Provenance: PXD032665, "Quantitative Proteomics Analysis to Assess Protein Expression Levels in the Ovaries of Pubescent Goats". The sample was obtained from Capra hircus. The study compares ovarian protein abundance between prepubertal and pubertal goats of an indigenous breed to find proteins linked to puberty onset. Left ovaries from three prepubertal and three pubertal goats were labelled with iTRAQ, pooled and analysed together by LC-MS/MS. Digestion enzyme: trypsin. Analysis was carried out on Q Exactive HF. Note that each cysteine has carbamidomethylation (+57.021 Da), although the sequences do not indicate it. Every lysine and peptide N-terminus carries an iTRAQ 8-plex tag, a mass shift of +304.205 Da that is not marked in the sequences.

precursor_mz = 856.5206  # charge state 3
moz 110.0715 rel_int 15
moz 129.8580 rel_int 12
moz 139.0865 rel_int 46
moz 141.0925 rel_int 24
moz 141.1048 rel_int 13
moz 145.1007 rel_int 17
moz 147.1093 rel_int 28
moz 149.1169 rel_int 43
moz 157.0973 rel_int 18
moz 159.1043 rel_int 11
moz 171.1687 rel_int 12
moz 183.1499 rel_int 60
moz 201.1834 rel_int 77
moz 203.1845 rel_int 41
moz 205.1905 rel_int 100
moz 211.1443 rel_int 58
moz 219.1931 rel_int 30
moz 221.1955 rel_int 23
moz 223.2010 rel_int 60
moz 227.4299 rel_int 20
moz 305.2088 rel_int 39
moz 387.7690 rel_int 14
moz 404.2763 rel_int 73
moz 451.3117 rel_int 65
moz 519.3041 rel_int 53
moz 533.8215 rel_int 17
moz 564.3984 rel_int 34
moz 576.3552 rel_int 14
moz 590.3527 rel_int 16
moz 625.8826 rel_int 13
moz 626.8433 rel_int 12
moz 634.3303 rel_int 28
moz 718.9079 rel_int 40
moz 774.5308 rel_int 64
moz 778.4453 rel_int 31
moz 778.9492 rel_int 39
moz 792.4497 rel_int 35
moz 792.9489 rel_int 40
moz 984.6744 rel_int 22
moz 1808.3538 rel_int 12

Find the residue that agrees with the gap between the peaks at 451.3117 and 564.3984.
The distance between the peaks is 113.0867, which fits the residue mass of leucine or isoleucine (L/I), 113.0841.

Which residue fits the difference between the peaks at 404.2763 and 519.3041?
Measured gap 115.0278 versus residue mass 115.0269: a match to asparagine (N) with deamidation.

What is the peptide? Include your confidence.
VN(deam)DKLAEGFPLPLLK 0.99

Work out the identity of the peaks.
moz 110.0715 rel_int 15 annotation ?
moz 129.8580 rel_int 12 annotation ?
moz 139.0865 rel_int 46 annotation ?
moz 141.0925 rel_int 24 annotation ?
moz 141.1048 rel_int 13 annotation ?
moz 145.1007 rel_int 17 annotation ?
moz 147.1093 rel_int 28 annotation ?
moz 149.1169 rel_int 43 annotation ?
moz 157.0973 rel_int 18 annotation ?
moz 159.1043 rel_int 11 annotation ?
moz 171.1687 rel_int 12 annotation ?
moz 183.1499 rel_int 60 annotation ?
moz 201.1834 rel_int 77 annotation ?
moz 203.1845 rel_int 41 annotation ?
moz 205.1905 rel_int 100 annotation ?
moz 211.1443 rel_int 58 annotation ?
moz 219.1931 rel_int 30 annotation ?
moz 221.1955 rel_int 23 annotation ?
moz 223.2010 rel_int 60 annotation ?
moz 227.4299 rel_int 20 annotation ?
moz 305.2088 rel_int 39 annotation whole tag
moz 387.7690 rel_int 14 annotation y4 2+
moz 404.2763 rel_int 73 annotation b1
moz 451.3117 rel_int 65 annotation y1
moz 519.3041 rel_int 53 annotation b2
moz 533.8215 rel_int 17 annotation b4 2+
moz 564.3984 rel_int 34 annotation y2
moz 576.3552 rel_int 14 annotation ?
moz 590.3527 rel_int 16 annotation b5 2+
moz 625.8826 rel_int 13 annotation b6 2+
moz 626.8433 rel_int 12 annotation ?
moz 634.3303 rel_int 28 annotation b3
moz 718.9079 rel_int 40 annotation b8 2+
moz 774.5308 rel_int 64 annotation y4
moz 778.4453 rel_int 31 annotation ?
moz 778.9492 rel_int 39 annotation ?
moz 792.4497 rel_int 35 annotation b9 2+
moz 792.9489 rel_int 40 annotation b9 2+ 13C
moz 984.6744 rel_int 22 annotation y6
moz 1808.3538 rel_int 12 annotation ?

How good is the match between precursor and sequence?
Against the calculated m/z of 856.5240, the error is -4.0 ppm.

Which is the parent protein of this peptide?
Lipopolysaccharide-binding protein (LBP, A0A452FAW4), residues 440 to 454; the same sequence is also encoded elsewhere (other genes: 1).

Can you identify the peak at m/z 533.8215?
m/z 533.8215, ion b4 2+, the first 4 residues (VNDK), charge 2+.

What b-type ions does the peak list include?
b1, b2, b3, b4, b5, b6, b8 and b9.